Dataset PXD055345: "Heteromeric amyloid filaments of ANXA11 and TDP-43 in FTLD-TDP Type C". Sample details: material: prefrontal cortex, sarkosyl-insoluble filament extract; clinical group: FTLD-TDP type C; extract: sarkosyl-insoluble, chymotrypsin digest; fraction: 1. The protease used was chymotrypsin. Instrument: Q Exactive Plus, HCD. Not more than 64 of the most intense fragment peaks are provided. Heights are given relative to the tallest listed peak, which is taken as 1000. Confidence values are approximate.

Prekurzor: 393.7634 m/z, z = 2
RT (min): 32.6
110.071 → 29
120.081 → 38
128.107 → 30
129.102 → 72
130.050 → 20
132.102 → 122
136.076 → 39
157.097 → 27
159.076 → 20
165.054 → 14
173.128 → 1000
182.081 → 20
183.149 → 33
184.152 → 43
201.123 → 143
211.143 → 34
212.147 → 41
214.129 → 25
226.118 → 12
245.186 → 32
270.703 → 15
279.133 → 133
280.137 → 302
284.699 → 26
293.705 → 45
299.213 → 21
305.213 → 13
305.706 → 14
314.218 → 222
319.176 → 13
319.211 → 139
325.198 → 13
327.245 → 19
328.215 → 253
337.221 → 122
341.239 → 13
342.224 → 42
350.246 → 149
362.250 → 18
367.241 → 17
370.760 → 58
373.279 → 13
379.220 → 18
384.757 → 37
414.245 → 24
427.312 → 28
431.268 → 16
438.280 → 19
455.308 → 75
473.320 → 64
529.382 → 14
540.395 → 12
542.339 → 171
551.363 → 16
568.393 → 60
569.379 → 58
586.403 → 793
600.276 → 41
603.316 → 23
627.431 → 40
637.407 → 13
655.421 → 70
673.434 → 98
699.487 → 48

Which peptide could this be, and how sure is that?
  SLGRKLL (90%)
  SLGRKIL (10%)
Mass alone cannot separate the I and L versions.

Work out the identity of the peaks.
132.10  y1
173.13  a2
201.12  b2
214.13  GR internal
245.19  y2
293.71  y5++
319.21  b6-H2O++
328.22  b6++
342.22  GRK internal
350.25  y6++
373.28  y3
384.76  parent-H2O++
414.25  b4
455.31  LGRK internal
529.38  y4
542.34  b5
569.38  y5-NH3
586.40  y5
627.43  a6
637.41  b6-H2O
655.42  b6
699.49  y6

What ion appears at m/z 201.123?
Peak m/z 201.123 -> b2: the first 2 residues (SL), charge 1+.

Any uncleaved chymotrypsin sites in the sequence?
2 (after L2 and L6).

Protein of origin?
Peroxisomal membrane protein 11B (PEX11B, O96011), residues 53 to 59; it is shared, with other genes numbering 1.